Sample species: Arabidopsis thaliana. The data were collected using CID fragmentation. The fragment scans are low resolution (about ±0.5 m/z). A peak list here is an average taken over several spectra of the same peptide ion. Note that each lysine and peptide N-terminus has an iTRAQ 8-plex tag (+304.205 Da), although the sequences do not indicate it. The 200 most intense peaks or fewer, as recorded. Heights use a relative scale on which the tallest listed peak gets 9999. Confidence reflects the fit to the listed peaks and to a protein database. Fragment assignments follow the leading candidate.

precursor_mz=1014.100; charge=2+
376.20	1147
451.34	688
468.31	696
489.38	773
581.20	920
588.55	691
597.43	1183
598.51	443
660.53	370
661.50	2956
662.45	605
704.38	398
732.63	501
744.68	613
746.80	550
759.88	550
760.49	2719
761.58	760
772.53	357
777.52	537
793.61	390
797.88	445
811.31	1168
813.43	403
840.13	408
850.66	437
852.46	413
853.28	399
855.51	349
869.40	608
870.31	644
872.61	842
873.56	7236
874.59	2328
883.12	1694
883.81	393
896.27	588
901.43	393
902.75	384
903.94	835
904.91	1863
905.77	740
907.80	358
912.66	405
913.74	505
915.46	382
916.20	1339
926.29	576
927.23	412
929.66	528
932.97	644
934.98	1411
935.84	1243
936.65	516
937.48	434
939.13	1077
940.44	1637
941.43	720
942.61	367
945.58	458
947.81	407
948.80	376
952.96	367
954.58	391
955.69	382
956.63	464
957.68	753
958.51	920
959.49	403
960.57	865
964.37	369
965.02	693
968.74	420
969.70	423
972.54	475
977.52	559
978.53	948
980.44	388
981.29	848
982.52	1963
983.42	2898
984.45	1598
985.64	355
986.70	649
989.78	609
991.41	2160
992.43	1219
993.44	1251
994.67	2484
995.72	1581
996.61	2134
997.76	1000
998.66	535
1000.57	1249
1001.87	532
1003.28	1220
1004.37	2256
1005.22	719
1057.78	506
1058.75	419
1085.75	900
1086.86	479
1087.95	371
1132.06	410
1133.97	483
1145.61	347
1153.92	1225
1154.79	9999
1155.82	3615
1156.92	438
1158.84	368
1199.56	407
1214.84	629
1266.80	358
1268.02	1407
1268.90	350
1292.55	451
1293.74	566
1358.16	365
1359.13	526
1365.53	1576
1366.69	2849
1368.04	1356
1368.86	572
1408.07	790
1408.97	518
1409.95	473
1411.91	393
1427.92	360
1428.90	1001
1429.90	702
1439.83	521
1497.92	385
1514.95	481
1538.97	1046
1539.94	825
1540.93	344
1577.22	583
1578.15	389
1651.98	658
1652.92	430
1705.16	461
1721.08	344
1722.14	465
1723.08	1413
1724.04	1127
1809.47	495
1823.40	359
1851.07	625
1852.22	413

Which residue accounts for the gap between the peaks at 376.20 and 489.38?
Subtraction gives 113.18, which matches the residue mass of leucine or isoleucine (L/I) (113.08).

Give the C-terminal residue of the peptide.
Residue: lysine (K).

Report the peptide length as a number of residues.
Its length is 14 residues.

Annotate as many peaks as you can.
y1 +K = 451.34; y2 +H = 588.55; y4 +LA = 772.53; y6 +PM = 1000.57; y7 +G = 1057.78; y8 +P = 1154.79; y9 +I = 1268.02; y10 +V = 1366.69; y12 +GD = 1538.97; y13 +I = 1651.98; b1 +A = 376.20; b2 +I = 489.38; b4 +GD = 661.50; b5 +V = 760.49; b6 +I = 873.56; b12 = 1439.83; y6-H2O = 982.52; b6-H2O = 855.51; b4 M+1 = 662.45; b5 M+1 = 761.58; b6 M+1 = 874.59; y7 M+1 = 1058.75; y8 M+1 = 1155.82; y9 M+1 = 1268.90; y12 M+1 = 1539.94; y13 M+1 = 1652.92

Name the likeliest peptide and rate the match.
AIGDVIPGPMLAHK - 0.99

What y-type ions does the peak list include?
y1, y2, y4, y6, y7, y8, y9, y10, y12 and y13.

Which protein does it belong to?
Dihydrolipoyl dehydrogenase 1, mitochondrial (LPD1, Q9M5K3), residues 351 to 364; number of other genes with the same peptide: 1.

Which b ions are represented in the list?
b1, b2, b4, b5, b6 and b12.